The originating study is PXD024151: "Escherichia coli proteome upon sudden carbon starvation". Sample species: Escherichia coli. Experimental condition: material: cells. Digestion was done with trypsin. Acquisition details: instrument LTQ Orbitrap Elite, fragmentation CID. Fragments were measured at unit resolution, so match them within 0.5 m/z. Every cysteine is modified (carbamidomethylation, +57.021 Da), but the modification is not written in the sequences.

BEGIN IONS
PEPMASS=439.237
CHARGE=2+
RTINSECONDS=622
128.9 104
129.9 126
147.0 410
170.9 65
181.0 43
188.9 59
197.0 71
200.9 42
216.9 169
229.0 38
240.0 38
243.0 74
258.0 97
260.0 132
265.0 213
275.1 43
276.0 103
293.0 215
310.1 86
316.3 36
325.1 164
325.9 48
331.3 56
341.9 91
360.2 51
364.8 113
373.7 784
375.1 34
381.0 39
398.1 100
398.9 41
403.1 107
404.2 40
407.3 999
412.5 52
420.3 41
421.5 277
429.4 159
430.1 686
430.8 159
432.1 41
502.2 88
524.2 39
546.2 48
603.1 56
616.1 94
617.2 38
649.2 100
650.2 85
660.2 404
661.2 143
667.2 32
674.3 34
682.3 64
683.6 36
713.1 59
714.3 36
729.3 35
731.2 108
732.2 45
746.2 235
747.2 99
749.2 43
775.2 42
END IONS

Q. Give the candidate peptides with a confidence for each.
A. MPM[+15.9949]VQKK [high]

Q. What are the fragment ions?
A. {"y1": 147.0, "y2": 275.1, "y3": 403.1, "y4": 502.2, "y5": 649.2, "y5^2": 325.1, "y6": 746.2, "y6^2": 373.7, "b2": 229.0, "b5": 603.1, "b6": 731.2, "y1-H2O": 128.9, "y2-NH3": 258.0, "y6-NH3": 729.3, "b6-H2O": 713.1, "a2": 200.9, "prec-H2O^2": 430.1, "y3 13C": 404.2, "b6 13C": 732.2, "y6 13C": 747.2}

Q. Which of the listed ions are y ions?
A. y1, y2, y3, y4, y5 and y6.

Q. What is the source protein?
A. Chaperone protein DnaK (dnaK, P0A6Z0), residues 346 to 352.